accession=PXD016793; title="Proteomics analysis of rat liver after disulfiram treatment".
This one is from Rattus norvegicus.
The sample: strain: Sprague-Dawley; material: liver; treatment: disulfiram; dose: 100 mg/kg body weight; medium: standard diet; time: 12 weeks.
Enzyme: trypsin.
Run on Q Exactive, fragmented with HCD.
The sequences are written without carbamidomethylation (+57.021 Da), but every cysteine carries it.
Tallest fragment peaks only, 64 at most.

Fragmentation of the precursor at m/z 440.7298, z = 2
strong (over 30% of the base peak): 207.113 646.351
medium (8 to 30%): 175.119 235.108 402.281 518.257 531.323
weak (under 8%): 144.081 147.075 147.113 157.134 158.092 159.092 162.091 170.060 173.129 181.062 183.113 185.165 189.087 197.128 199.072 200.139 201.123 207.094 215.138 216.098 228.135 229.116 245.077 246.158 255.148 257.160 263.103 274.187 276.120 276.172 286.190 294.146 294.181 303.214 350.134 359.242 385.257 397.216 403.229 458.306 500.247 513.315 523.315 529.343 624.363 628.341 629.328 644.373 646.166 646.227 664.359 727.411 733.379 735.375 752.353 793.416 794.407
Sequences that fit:
  SFDEVRK [0.99]
PTMs: none
Molecular formula: C38H61N11O13
Mass error: +0.0 ppm
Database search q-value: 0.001
Species: Rattus norvegicus
Peptide ends: one end was not made by the enzyme
Order taken from the database: none
Labelled peaks:
m/z 147.113: y(1)
m/z 303.214: y(2)
m/z 402.281: y(3)
m/z 531.323: y(4)
m/z 646.351: y(5)
m/z 793.416: y(6)
m/z 397.216: y(6)²⁺
m/z 235.108: b(2)
m/z 350.134: b(3)
m/z 286.190: y(2)-NH3
m/z 385.257: y(3)-NH3
m/z 513.315: y(4)-H2O
m/z 257.160: y(4)-H2O²⁺
m/z 628.341: y(5)-H2O
m/z 629.328: y(5)-NH3
m/z 207.113: a(2)
m/z 201.123: internal-EV-CO
m/z 229.116: internal-EV
m/z 245.077: internal-DE
m/z 263.103: internal-FD
m/z 500.247: internal-DEVR